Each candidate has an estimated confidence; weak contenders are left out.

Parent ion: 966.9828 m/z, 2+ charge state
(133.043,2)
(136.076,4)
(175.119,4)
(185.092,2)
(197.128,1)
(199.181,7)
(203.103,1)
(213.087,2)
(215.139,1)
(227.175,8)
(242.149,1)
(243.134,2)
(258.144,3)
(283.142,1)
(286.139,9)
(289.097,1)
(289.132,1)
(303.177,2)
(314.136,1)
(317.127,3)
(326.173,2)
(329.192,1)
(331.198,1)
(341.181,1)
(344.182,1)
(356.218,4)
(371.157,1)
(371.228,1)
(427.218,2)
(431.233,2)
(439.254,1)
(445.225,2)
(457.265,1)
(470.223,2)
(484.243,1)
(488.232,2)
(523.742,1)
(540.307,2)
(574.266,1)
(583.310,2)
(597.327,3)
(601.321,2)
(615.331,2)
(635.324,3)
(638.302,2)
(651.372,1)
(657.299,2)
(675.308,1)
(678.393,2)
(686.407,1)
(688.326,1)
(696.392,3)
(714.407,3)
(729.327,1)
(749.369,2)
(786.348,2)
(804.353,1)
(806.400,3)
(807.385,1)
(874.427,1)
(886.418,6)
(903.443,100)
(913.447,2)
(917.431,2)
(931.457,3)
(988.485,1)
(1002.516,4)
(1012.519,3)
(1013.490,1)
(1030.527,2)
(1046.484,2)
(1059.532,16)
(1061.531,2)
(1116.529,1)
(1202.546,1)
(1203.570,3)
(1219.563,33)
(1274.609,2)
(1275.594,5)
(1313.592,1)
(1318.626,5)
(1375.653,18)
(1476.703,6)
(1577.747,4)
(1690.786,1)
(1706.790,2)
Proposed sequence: LLETTGVC[Carbamidomethyl]GVPGNGFQQR
Estimated confidence: very high
Modifications: carbamidomethylation on C8 | Formula: C82H133N25O27S | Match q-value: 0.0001 | From protein: Alanine aminotransferase (GL50803_0012150, A8BW60) | Order not shown by the fragments: G14-F15
Peak assignments:
ion	m/z
immonium C(cam)	133.043
y1	175.119
internal TT-H2O	185.092
internal VP	197.128
a2	199.181
internal TT	203.103
internal LE-CO	215.139
b2	227.175
internal LE	243.134
internal TGV	258.144
y2	303.177
internal GVC[Carbamidomethyl]	317.127
internal LET-H2O	326.173
internal LET	344.182
b3	356.218
y3	431.233
b4-H2O	439.254
b4	457.265
b5-H2O	540.307
b6-H2O	597.327
b6	615.331
y5	635.324
a7	686.407
y13 2+	688.326
b7-H2O	696.392
b7	714.407
y6	749.369
y7	806.400
b8	874.427
y8-NH3	886.418
y8	903.443
b9-H2O	913.447
b9	931.457
y9	1002.516
b10-H2O	1012.519
b10	1030.527
y10	1059.532
y11-NH3	1202.546
y11	1219.563
y12	1318.626
y13	1375.653
y14	1476.703
y15	1577.747
y16	1706.790

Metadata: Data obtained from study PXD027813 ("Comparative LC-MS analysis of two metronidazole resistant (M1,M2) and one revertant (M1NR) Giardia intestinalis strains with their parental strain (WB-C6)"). The sample originates from Giardia lamblia ATCC 50803. The sample: material: trophozoite cells; medium: TYI-S-33; strain: WB-C6; genotype: parental, metronidazole sensitive. The peptides result from digestion with trypsin. Fragmentation: HCD; instrument: Q Exactive Plus.